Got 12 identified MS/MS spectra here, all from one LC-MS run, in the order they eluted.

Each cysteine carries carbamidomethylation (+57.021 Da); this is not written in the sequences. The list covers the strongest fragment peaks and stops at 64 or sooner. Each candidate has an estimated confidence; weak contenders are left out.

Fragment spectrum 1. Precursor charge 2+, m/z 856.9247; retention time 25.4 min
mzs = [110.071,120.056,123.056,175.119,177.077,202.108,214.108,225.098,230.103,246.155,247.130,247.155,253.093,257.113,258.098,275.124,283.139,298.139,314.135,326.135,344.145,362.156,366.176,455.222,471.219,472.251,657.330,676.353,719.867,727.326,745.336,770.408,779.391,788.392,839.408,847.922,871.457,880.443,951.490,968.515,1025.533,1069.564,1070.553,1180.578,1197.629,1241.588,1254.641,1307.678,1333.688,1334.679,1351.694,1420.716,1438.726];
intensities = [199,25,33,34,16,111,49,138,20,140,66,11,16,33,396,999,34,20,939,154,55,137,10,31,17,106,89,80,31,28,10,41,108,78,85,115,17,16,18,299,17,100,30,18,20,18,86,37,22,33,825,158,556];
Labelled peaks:
175.119 y1
246.155 y2
472.251 y4
657.330 y6
770.408 y7
871.457 y8
968.515 y9
1069.564 y10
1197.629 y11
1254.641 y12
1351.694 y13
676.353 y13++
1438.726 y14
719.867 y14++
788.392 y15++
275.124 b2
362.156 b3
745.336 b7
455.222 y4-NH3
951.490 y9-NH3
1333.688 y13-H2O
1334.679 y13-NH3
1420.716 y14-H2O
779.391 y15-H2O++
257.113 b2-H2O
344.145 b3-H2O
727.326 b7-H2O
247.130 a2
847.922 precursor-H2O++
225.098 internal-HS
283.139 internal-PGQ
298.139 internal-PEA
110.071 imm H
Candidate sequences:
#1 HHSPGQTPTLGQPEAR | 99%
Modifications: none | Formula: C72H113N25O24 | Error: -2.4 ppm | Bond coverage: 13 of 15 | Residues whose order the peaks leave open: G11-Q12, P13-E14

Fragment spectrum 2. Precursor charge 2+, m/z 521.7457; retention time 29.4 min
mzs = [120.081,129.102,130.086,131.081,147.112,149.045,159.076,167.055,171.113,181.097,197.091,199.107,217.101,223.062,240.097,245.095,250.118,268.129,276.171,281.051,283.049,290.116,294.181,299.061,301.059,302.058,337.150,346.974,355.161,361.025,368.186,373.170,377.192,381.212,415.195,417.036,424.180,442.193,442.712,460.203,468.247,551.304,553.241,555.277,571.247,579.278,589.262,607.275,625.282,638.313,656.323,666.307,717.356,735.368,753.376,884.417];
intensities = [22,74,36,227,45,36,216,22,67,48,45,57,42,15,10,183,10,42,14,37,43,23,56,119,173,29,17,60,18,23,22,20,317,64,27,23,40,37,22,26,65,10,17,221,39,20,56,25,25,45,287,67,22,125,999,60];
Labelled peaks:
147.112 y1
294.181 y2
381.212 y3
468.247 y4
555.277 y5
656.323 y6
753.376 y7
377.192 y7++
884.417 y8
442.712 y8++
159.076 b2
290.116 b3
129.102 y1-H2O
130.086 y1-NH3
276.171 y2-H2O
638.313 y6-H2O
735.368 y7-H2O
368.186 y7-H2O++
131.081 a2
171.113 internal-PT-CO
181.097 internal-PT-H2O
199.107 internal-PT
373.170 internal-PTSS
460.203 internal-PTSSS
607.275 internal-PTSSSF
120.081 imm F
Candidate sequences:
#1 SAMPTSSSFK | 99%
Modifications: none | Formula: C44H71N11O16S | Error: -3.1 ppm | Bond coverage: 8 of 9 | From protein: Centrosomal protein of 170 kDa (CEP170, Q5SW79) | Residues whose order the peaks leave open: S1-A2

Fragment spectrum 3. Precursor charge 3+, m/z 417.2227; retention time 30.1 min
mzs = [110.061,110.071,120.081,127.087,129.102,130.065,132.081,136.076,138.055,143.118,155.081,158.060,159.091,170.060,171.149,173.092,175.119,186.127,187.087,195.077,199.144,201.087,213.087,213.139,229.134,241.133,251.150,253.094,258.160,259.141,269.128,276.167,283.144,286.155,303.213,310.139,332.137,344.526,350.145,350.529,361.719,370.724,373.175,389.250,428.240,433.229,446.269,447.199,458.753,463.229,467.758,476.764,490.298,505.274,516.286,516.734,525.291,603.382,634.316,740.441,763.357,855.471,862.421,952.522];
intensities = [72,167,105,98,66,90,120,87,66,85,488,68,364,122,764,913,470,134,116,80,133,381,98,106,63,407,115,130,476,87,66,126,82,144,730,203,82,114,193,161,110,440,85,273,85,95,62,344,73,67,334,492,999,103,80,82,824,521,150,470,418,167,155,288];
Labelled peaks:
175.119 y1
276.167 y2
389.250 y3
490.298 y4
603.382 y5
740.441 y6
370.724 y6++
855.471 y7
428.240 y7++
952.522 y8
476.764 y8++
525.291 y9++
350.529 y9+++
201.087 b2
259.141 y2-NH3
361.719 y6-H2O++
467.758 y8-H2O++
516.286 y9-H2O++
173.092 a2
213.087 internal-PD
251.150 internal-HL
253.094 internal-DH
310.139 internal-PPD
350.145 internal-PDH
447.199 internal-PPDH
463.229 internal-PDHL
110.071 imm H
Candidate sequences:
#1 AEPPDHLTITR | 99%
Modifications: none | Formula: C54H88N16O18 | Error: +0.0 ppm | Bond coverage: 9 of 10 | Residues whose order the peaks leave open: A1-E2

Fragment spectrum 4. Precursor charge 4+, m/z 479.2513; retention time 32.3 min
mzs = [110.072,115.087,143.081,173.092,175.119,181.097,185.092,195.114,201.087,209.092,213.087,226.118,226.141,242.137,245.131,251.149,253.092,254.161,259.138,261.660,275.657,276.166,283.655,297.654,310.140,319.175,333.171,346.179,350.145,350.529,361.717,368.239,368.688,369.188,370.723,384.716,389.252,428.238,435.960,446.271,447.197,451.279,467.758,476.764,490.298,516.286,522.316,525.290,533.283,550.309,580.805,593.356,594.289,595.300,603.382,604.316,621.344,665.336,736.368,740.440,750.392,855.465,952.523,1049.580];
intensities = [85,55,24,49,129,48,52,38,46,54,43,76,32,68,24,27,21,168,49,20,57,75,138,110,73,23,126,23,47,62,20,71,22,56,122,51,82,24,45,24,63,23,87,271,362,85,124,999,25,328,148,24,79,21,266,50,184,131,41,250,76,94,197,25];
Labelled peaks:
175.119 y1
276.166 y2
389.252 y3
490.298 y4
603.382 y5
740.440 y6
370.723 y6++
855.465 y7
428.238 y7++
952.523 y8
476.764 y8++
1049.580 y9
525.290 y9++
350.529 y9+++
213.087 b2
369.188 b3
297.654 b5++
665.336 b6
333.171 b6++
736.368 b7
368.688 b7++
259.138 y2-NH3
361.717 y6-H2O++
467.758 y8-H2O++
516.286 y9-H2O++
580.805 y10-H2O++
185.092 a2
115.087 internal-AA-CO
143.081 internal-AA
173.092 internal-AE-CO
195.114 internal-PP
201.087 internal-AE
226.118 internal-PQ
251.149 internal-HL
253.092 internal-DH
254.161 internal-PR
310.140 internal-PPD
350.145 internal-PDH
447.197 internal-PPDH
550.309 internal-PRPQA
594.289 internal-PQAAEP
621.344 internal-PRPQAA
110.072 imm H
Candidate sequences:
#1 DPRPQAAEPPDHLTITR | 99%
Modifications: none | Formula: C82H132N26O27 | Error: +0.3 ppm | Bond coverage: 14 of 16 | Residues whose order the peaks leave open: D1-P2, P4-Q5

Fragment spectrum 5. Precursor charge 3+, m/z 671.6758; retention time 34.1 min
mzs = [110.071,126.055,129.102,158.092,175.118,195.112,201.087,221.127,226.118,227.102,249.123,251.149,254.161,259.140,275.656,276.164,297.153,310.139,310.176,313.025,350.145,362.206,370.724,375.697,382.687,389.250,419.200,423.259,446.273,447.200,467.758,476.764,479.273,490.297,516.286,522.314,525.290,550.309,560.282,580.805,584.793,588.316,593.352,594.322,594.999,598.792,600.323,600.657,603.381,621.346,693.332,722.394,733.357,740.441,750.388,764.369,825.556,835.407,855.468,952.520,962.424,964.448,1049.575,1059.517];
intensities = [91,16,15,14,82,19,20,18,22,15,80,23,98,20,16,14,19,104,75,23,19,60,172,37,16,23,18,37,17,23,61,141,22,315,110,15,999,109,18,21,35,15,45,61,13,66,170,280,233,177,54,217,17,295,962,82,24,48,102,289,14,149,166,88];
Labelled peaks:
175.118 y1
276.164 y2
389.250 y3
490.297 y4
603.381 y5
740.441 y6
370.724 y6++
855.468 y7
952.520 y8
476.764 y8++
1049.575 y9
525.290 y9++
600.323 y16+++
693.332 b6
764.369 b7
382.687 b7++
835.407 b8
964.448 b9
158.092 y1-NH3
259.140 y2-NH3
362.206 y6-NH3++
467.758 y8-H2O++
516.286 y9-H2O++
580.805 y10-H2O++
195.112 internal-PP
201.087 internal-AE
226.118 internal-PQ
227.102 internal-EP
251.149 internal-HL
254.161 internal-PR
297.153 internal-PQA
310.139 internal-PPD
350.145 internal-PDH
447.200 internal-PPDH
479.273 internal-PRPQ
550.309 internal-PRPQA
560.282 internal-PPDHL
621.346 internal-PRPQAA
110.071 imm H
600.657 y16+++ M+1
Candidate sequences:
#1 [+42.0106]-GDPRPQAAEPPDHLTITR | 99%
Modifications: acetylation on the N-terminus | Formula: C86H137N27O29 | Error: -1.0 ppm | Bond coverage: 13 of 17 | Residues whose order the peaks leave open: G1-D2, P3-Q6

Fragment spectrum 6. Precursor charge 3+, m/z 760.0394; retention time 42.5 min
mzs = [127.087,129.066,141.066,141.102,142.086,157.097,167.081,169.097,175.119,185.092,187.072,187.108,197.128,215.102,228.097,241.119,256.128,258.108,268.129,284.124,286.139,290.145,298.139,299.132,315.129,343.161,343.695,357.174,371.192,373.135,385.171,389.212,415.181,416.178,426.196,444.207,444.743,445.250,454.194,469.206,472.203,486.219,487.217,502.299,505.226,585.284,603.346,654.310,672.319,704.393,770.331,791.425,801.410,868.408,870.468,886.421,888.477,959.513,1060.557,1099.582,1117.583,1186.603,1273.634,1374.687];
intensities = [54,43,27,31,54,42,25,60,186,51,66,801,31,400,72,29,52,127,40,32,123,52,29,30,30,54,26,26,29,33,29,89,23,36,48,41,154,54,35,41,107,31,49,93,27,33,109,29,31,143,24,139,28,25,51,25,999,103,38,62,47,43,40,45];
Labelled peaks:
175.119 y1
290.145 y2
389.212 y3
502.299 y4
603.346 y5
704.393 y6
791.425 y7
888.477 y8
444.743 y8++
959.513 y9
1060.557 y10
1117.583 y11
215.102 b2
286.139 b3
343.161 b4
472.203 b5
585.284 b6
886.421 b9
343.695 y6-H2O++
870.468 y8-H2O
1099.582 y11-H2O
1186.603 y12-H2O
1273.634 y13-H2O
1374.687 y14-H2O
268.129 b3-H2O
454.194 b5-H2O
868.408 b9-H2O
187.108 a2
444.207 a5
129.066 internal-AG
141.102 internal-AP-CO
157.097 internal-PS-CO
167.081 internal-PS-H2O
169.097 internal-AP
185.092 internal-PS
187.072 internal-GE
256.128 internal-APS
258.108 internal-AGE
357.174 internal-VAGE
371.192 internal-AGEI
415.181 internal-GEID
Candidate sequences:
#1 DVAGEIDSVTSSGTAPSTTLVDR | 98%
Modifications: none | Formula: C93H156N26O40 | Error: -0.4 ppm | Bond coverage: 17 of 22 | From protein: Cep170-like protein (CEP170P1, Q96L14) | Residues whose order the peaks leave open: D1-V2, D7-V9, T10-S12

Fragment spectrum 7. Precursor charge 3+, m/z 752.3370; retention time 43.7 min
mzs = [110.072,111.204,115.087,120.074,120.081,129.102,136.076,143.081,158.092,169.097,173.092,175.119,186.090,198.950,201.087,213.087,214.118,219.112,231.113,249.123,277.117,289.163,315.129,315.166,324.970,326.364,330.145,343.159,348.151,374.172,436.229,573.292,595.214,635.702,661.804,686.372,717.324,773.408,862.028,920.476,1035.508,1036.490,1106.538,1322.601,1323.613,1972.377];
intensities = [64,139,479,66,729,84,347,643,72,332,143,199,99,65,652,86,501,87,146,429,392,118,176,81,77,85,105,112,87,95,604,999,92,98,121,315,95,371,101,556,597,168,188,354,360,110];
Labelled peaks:
175.119 y1
289.163 y2
436.229 y3
573.292 y4
686.372 y5
773.408 y6
920.476 y7
1035.508 y8
1106.538 y9
1322.601 y11
661.804 y11++
143.081 b2
214.118 b3
343.159 b4
158.092 y1-NH3
717.324 y12-H2O++
115.087 a2
315.166 a4
173.092 internal-AE-CO
201.087 internal-AE
249.123 internal-EF-CO
277.117 internal-EF
315.129 internal-ENA
110.072 imm H
120.081 imm F
1323.613 y11 M+1
Candidate sequences:
#1 AAAEFENAESEADFSIHFNR | 99%
Modifications: none | Formula: C98H139N27O35 | Error: -1.6 ppm | Bond coverage: 13 of 19 | Residues whose order the peaks leave open: F5-E9, S10-E11

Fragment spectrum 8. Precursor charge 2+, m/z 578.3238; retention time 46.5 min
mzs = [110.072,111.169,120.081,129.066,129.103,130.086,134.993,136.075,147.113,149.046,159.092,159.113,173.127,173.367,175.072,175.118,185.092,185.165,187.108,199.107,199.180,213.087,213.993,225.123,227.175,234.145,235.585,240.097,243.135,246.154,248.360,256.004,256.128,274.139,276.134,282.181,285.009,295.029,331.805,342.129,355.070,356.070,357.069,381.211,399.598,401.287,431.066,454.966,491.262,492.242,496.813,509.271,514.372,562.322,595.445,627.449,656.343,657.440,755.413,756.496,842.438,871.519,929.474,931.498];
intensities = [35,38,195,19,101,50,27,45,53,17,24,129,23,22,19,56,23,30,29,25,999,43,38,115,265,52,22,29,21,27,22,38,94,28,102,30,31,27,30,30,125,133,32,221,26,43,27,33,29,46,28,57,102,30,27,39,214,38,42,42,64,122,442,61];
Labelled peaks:
147.113 y1
234.145 y2
381.211 y3
509.271 y4
656.343 y5
755.413 y6
842.438 y7
929.474 y8
227.175 b2
129.103 y1-H2O
130.086 y1-NH3
491.262 y4-H2O
492.242 y4-NH3
199.180 a2
159.113 internal-SV-CO
175.072 internal-SS
187.108 internal-SV
256.128 internal-SSV-H2O
274.139 internal-SSV
276.134 internal-FQ
120.081 imm F
Candidate sequences:
#1 LLSSVFQFSK | 99%
Modifications: none | Formula: C55H86N12O15 | Error: -0.4 ppm | Bond coverage: 8 of 9 | Residues whose order the peaks leave open: none

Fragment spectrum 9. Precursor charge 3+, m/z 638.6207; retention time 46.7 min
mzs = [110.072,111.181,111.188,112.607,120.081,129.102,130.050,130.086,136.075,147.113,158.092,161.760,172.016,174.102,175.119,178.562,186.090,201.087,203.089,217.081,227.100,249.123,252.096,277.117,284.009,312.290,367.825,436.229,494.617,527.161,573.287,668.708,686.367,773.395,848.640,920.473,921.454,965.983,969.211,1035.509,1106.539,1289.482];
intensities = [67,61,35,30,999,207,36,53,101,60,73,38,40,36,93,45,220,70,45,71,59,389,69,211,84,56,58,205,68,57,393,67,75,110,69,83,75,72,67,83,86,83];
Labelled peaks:
175.119 y1
436.229 y3
573.287 y4
686.367 y5
773.395 y6
920.473 y7
1035.509 y8
1106.539 y9
277.117 b2
158.092 y1-NH3
249.123 a2
201.087 internal-AE
217.081 internal-ES
110.072 imm H
120.081 imm F
Candidate sequences:
#1 FENAESEADFSIHFNR via the M+1 peak | 90%
Modifications: none | Formula: C84H117N23O29 | Bond coverage: 9 of 15 | Residues whose order the peaks leave open: F1-E2, N3-E7, F14-N15

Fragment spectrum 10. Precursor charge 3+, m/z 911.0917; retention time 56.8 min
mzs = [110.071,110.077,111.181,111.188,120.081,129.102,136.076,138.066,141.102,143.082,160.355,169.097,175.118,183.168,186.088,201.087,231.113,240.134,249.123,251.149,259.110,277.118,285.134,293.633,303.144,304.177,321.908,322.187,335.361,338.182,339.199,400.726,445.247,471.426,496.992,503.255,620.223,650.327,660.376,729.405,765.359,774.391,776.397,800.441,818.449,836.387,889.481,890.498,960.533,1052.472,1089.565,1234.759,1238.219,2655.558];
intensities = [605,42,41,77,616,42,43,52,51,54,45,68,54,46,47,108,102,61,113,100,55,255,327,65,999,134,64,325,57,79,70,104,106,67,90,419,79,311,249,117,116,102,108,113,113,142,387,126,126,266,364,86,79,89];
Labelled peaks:
303.144 y2
503.255 y4
650.327 y5
765.359 y6
836.387 y7
1052.472 y9
322.187 b3
660.376 b7
818.449 b9
889.481 b10
445.247 b10++
960.533 b11
1089.565 b12
285.134 y2-H2O
304.177 b3-H2O
729.405 b8-H2O
800.441 b9-H2O
400.726 b9-H2O++
141.102 internal-PA-CO
143.082 internal-AA
169.097 internal-PA
186.088 internal-NA
201.087 internal-AE
240.134 internal-PAA
249.123 internal-EF-CO
251.149 internal-LH
277.118 internal-EF
338.182 internal-SIH
339.199 internal-PAAV
110.071 imm H
120.081 imm F
Candidate sequences:
#1 ALHPAAVSAAAEFENAESEADFSIHF | 90%
Modifications: none | Formula: C122H175N31O41 | Error: -1.1 ppm | Bond coverage: 12 of 25 | Residues whose order the peaks leave open: A1-H3, P4-V7, S8-A9, F13-E17, S18-E19, S23-I24, H25-F26

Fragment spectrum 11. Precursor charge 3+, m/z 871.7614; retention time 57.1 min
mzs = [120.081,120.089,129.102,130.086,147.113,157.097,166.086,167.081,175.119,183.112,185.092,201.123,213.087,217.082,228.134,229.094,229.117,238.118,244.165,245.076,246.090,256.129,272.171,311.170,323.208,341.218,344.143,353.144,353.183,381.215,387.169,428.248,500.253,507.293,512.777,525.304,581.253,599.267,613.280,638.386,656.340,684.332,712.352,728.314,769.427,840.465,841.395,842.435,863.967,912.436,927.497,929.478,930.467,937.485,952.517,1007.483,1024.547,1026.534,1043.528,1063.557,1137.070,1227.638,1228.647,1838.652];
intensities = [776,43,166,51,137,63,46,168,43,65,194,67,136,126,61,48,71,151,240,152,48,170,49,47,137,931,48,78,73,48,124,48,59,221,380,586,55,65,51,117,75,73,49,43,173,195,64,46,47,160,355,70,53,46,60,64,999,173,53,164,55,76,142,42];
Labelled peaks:
147.113 y1
244.165 y2
341.218 y3
428.248 y4
525.304 y5
638.386 y6
769.427 y7
840.465 y8
927.497 y9
1024.547 y10
512.777 y10++
1228.647 y12
229.117 b2
599.267 b6
712.352 b7
841.395 b8
912.436 b9
129.102 y1-H2O
130.086 y1-NH3
323.208 y3-H2O
507.293 y5-H2O
581.253 b6-H2O
201.123 a2
157.097 internal-PS-CO
167.081 internal-PS-H2O
185.092 internal-PS
213.087 internal-DP
228.134 internal-LN
229.094 internal-NN
238.118 internal-PSA-H2O
246.090 internal-NM
256.129 internal-PSA
387.169 internal-PSAM
500.253 internal-PSAML
613.280 internal-PDGTLE
120.081 imm F
Candidate sequences:
#1 IDPDGTLEALNNMGFPSAMLPSPPK via the M+1 peak | 85%
#2 another sequence or form | 15%
Modifications: none | Formula: C115H182N28O37S2 | Bond coverage: 16 of 24 | Residues whose order the peaks leave open: I1-D2, P3-T6, L10-M13, G14-F15

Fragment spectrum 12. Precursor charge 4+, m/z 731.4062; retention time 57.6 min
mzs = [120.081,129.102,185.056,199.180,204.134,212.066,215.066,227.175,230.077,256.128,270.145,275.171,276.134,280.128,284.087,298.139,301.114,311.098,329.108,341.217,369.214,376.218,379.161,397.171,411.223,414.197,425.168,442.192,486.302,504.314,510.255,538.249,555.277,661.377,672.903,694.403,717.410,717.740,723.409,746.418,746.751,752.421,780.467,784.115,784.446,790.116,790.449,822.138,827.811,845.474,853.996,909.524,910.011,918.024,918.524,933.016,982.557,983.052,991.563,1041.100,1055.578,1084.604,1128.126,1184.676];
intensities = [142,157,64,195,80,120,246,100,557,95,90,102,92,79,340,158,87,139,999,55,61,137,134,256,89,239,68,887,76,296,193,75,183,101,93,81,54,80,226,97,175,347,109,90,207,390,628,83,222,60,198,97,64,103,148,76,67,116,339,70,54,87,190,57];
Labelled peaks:
204.134 y2
275.171 y3
376.218 y4
504.314 y5
672.903 y12++
780.467 y14++
853.996 y15++
918.024 y16++
991.563 y17++
661.377 y17+++
1041.100 y18++
694.403 y18+++
1084.604 y19++
723.409 y19+++
1128.126 y20++
752.421 y20+++
1184.676 y21++
790.116 y21+++
827.811 y22+++
215.066 b2
329.108 b3
442.192 b4
555.277 b5
129.102 y1-H2O
486.302 y5-H2O
982.557 y17-H2O++
983.052 y17-NH3++
311.098 b3-H2O
425.168 b4-NH3
538.249 b5-NH3
301.114 a3
414.197 a4
199.180 internal-LL-CO
227.175 internal-LL
230.077 internal-DN
276.134 internal-FQ
341.217 internal-NLL
120.081 imm F
790.449 y21+++ M+1
918.524 y16++ M+1
Candidate sequences:
#1 [+42.0106]-GDNLLLSSVFQFSKKIRQSIDKTAGK | 99%
Modifications: acetylation on the N-terminus | Formula: C130H216N36O40 | Error: -0.6 ppm | Bond coverage: 16 of 25 | Residues whose order the peaks leave open: G1-D2, S13-K14, K15-D21, G25-K26

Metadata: The sample was taken from Homo sapiens. How were the ions fragmented? By HCD.